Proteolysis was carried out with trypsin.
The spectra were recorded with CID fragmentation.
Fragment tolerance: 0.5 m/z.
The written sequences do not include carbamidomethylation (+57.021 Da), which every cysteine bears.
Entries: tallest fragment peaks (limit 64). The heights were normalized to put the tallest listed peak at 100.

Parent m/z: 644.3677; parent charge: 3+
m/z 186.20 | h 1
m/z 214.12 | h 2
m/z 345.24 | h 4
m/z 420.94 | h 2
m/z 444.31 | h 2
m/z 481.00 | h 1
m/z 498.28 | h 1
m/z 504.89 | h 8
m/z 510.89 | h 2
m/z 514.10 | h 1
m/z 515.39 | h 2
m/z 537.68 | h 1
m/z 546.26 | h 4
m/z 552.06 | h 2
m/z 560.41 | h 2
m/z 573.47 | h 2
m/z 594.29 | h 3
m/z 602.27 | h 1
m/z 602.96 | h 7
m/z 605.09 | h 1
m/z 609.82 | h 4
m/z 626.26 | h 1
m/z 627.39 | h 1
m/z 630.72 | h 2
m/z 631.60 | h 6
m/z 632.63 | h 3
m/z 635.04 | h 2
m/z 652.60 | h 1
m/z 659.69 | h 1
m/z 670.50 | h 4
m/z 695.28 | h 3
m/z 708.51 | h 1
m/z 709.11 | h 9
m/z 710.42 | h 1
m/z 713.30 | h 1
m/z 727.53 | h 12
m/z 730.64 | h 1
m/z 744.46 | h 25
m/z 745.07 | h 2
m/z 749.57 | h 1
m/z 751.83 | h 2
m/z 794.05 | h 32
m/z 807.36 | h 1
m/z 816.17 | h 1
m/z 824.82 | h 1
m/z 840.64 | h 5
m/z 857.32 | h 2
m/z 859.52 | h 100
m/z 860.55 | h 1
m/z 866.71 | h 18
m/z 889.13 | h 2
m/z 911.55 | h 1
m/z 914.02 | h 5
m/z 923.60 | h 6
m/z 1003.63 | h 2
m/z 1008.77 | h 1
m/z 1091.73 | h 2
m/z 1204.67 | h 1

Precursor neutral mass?
The m/z less the proton mass (1.00728), all multiplied by 3, is 1930.081 Da.

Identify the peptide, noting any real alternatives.
  NVMVALR(+10)EPALGPTFGIK(+8) [99%]

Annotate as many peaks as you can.
859.52: y16 2+
794.05: y15 2+
744.46: y14 2+
727.53: y7
709.11: y13 2+
504.89: y10 2+
602.96: b11 2+
631.60: b12 2+
923.60: b8
840.64: y8
670.50: y6
546.26: b10 2+
345.24: b3
560.41: y11-H2O 2+
573.47: y5
214.12: b2
1003.63: b9-NH3
1091.73: b10

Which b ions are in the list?
b2, b3, b8, b10, b11 and b12.